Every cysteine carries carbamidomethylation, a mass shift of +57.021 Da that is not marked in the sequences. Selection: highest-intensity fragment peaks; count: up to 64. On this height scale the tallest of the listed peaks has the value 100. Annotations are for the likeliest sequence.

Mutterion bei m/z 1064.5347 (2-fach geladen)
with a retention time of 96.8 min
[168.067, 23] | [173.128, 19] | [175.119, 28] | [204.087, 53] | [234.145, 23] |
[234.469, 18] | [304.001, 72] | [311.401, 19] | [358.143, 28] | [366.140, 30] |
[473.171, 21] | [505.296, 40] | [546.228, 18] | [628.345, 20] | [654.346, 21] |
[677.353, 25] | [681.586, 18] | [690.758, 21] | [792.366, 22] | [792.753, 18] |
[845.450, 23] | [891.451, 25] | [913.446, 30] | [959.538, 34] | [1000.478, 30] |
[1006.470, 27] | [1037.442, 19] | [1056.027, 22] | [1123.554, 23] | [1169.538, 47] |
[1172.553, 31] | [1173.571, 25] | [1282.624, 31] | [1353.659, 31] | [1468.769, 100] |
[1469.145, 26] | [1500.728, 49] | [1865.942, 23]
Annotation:
1500.728 y14
1169.538 y11
505.296 y5
959.538 b8
1282.624 y12
1353.659 y13
1000.478 y18(2+)
1006.470 y10
677.353 y7
891.451 y9
234.145 y2
792.366 y8
1056.027 parent-17(2+)
628.345 b5
Proposed peptide: KLEWAFALYDVDGN[+0.9840]GTISK [98%]
Formula: C98H146N22O31
Monoisotopic mass: 2127.0524 Da
Bond coverage: 11 of 18
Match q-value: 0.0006
Organism: Danio rerio
Neutral mass: 2127.055 Da
Order not fixed by the main ion series: L2-A5, G13-N14, G15-I17, S18-K19

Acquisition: The sample was taken from Danio rerio. Conditions of this sample: material: photoreceptor outer segments (retina); genotype: bbs1 knockout; time: adult, 5 months; extract: sucrose gradient enriched outer segments. Enzyme used for proteolysis: trypsin. Acquisition details: instrument Q Exactive HF, fragmentation HCD.